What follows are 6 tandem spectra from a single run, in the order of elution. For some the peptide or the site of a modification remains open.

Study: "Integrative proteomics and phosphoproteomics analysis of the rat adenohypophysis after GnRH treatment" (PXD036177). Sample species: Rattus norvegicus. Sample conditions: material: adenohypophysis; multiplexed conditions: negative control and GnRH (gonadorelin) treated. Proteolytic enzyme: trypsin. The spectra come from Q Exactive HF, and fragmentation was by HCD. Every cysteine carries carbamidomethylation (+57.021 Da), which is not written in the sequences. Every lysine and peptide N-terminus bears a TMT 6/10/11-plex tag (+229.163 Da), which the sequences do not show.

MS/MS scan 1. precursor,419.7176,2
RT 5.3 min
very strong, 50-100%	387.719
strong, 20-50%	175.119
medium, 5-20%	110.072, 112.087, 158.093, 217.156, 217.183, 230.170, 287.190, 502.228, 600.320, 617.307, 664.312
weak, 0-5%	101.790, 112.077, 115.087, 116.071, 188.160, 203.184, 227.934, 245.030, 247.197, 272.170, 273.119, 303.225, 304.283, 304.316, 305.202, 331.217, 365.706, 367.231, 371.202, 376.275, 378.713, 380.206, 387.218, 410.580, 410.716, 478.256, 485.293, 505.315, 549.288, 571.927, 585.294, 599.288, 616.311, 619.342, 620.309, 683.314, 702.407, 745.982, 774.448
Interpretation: unassigned

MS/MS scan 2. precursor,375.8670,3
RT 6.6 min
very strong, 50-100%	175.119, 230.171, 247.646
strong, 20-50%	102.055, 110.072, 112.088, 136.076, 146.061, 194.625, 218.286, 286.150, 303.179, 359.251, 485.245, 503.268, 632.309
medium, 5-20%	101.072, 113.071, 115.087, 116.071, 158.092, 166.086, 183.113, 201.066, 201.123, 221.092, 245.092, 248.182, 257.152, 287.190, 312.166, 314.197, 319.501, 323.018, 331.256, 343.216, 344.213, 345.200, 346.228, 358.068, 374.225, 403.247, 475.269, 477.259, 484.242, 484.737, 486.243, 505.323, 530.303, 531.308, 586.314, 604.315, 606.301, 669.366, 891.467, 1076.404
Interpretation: GSEEYRR
Match confidence: 80%
Alternative assignments: -
Identified fragments: {"175.119": "y1", "247.646": "y3++", "230.171": "whole tag", "112.088": "Imm-R-NH3", "632.309": "b4", "102.055": "Imm-E", "136.076": "Imm-Y", "503.268": "b3", "158.092": "y1-NH3", "374.225": "b2", "475.269": "a3", "477.259": "y3-NH3", "346.228": "a2", "312.166": "y4++", "606.301": "y4-NH3", "314.197": "y2-NH3", "604.315": "a4", "287.190": "b1"}

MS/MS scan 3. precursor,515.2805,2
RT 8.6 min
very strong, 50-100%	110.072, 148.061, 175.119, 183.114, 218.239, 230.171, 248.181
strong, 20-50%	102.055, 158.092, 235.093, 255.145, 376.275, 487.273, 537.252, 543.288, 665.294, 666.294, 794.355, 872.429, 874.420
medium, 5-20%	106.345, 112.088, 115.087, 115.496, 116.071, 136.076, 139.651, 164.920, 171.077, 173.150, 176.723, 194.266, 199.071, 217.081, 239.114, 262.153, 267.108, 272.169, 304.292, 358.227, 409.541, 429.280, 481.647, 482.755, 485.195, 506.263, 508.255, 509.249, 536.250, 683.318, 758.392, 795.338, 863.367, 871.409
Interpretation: GAEPSSPR
Match confidence: 55%
Alternative assignments: -
Identified fragments: {"175.119": "y1", "230.171": "whole tag", "102.055": "Imm-E", "487.273": "b3", "255.145": "y2-NH3", "543.288": "y5", "158.092": "y1-NH3", "758.392": "b6", "112.088": "Imm-R-NH3", "358.227": "b2", "272.169": "y2"}

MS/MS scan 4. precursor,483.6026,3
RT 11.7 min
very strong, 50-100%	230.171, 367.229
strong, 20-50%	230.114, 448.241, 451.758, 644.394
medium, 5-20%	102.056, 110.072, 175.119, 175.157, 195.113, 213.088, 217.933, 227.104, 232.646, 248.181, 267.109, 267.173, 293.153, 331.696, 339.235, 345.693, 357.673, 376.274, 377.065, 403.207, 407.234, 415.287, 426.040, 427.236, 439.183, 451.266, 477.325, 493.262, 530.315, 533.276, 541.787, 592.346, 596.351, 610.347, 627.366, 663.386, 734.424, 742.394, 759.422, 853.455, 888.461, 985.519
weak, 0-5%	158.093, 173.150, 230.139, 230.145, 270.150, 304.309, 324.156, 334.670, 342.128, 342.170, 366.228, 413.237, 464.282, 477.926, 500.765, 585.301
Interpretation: no confident match

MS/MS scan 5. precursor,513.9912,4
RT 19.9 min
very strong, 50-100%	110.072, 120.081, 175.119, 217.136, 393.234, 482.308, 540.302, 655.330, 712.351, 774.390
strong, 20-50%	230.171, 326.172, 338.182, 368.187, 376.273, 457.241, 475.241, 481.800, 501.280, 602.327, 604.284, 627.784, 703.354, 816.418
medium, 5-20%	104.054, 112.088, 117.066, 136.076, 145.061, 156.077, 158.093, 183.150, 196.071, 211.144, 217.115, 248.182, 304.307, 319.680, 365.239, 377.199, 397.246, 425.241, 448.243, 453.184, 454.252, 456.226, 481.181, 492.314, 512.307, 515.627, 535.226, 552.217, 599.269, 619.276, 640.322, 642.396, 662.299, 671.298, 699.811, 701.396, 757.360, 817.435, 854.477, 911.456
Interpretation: unassigned

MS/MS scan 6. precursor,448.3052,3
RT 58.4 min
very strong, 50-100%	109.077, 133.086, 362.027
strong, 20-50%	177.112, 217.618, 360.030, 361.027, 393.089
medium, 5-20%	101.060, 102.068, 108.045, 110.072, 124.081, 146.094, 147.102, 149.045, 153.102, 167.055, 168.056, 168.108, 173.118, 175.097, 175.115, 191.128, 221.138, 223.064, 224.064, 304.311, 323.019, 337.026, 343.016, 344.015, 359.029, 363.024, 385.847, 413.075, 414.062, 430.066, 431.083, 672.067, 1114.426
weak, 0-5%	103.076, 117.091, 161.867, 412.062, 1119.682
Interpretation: no peptide assigned